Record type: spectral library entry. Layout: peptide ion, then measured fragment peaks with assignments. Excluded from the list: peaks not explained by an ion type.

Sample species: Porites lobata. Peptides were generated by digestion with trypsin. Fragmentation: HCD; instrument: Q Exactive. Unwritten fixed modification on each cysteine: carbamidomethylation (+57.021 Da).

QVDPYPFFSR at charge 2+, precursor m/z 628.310
```text
88.040:6 imm(D)
101.071:7 a1
120.081:3 imm(F)
136.076:12 imm(Y)
175.119:8 y1
185.092:4 internal-DP-CO
200.139:57 a2
210.124:21 b2-H2O
211.108:21 b2-NH3
213.087:6 internal-DP
228.134:14 b2
233.128:41 internal-PY-CO
245.127:3 y2-NH3
261.123:9 internal-PY
262.151:8 y2
325.150:48 b3-H2O
326.135:12 b3-NH3
327.174:12 y5 2+
343.161:6 b3
392.194:4 y3-NH3
408.705:5 y6 2+
409.220:6 y3
423.187:17 b4-NH3
457.232:5 y7 2+
556.288:7 y4
585.266:3 b5-H2O
619.303:33 precursor-H2O 2+
636.312:4 y5-NH3
653.340:87 y5
816.402:7 y6
913.456:100 y7
1028.482:21 y8
```
Match confidence: 99%

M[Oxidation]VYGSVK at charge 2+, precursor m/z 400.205
```text
72.081:49 imm(V)
84.081:32 imm(K-NH3)
129.102:55 y1-H2O
130.086:44 y1-NH3
136.076:27 imm(Y)
147.113:64 y1
219.116:95 a2
246.181:14 y2
247.111:15 b2
308.124:10 internal-YGS
368.205:100 precursor-CH4SO 2+
390.234:42 y4
391.692:12 precursor-NH3 2+
553.297:58 y5
```
Match confidence: 99%

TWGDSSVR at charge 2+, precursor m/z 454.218
```text
72.081:36 imm(V)
74.061:20 a1
159.091:10 imm(W)
175.119:17 y1
260.139:85 a2
270.123:5 b2-H2O
288.134:26 b2
395.179:13 y7-NH3 2+
448.251:37 y4
563.279:9 y5
620.299:100 y6
```
Match confidence: 99%